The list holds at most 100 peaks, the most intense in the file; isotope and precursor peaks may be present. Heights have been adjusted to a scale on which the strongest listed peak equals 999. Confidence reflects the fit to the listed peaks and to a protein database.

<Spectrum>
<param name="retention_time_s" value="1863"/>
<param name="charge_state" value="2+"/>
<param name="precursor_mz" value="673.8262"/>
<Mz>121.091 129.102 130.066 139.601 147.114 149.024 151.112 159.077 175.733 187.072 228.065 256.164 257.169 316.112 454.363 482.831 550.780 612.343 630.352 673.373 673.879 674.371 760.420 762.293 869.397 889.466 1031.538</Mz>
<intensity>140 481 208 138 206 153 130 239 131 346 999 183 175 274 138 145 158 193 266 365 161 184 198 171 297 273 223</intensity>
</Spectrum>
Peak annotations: y1 at 147.114 | y8 at 760.420 | y9 at 889.466 | y11 at 1031.538 | b2 at 187.072 | b3 at 316.112 | y1-H2O at 129.102 | a2 at 159.077
Leading candidate: DAEAAEATAEGALK
Assignment confidence: fairly confident
PTMs: none; Calculated monoisotopic mass: 1345.6361 Da; Error: +1.3 ppm; Backbone bonds with an ion: 5 of 13; Protein: Nuclear receptor corepressor 2 (NCOR2, Q9Y618); Protein positions: 879-892; Measured neutral mass: 1345.638 Da; Residues whose order the peaks leave open: D1-A2, A7-L13

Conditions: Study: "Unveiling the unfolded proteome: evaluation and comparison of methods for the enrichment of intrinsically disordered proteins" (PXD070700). The analysed material came from Homo sapiens. Experimental condition: strain: MDA-MB-231; material: cells; health: breast adenocarcinoma; medium: DMEM with 10% fetal bovine serum; extract: perchloric acid extraction (5%). Proteins were subjected to digestion with trypsin. Instrument: Orbitrap Exploris 240; fragmentation: HCD.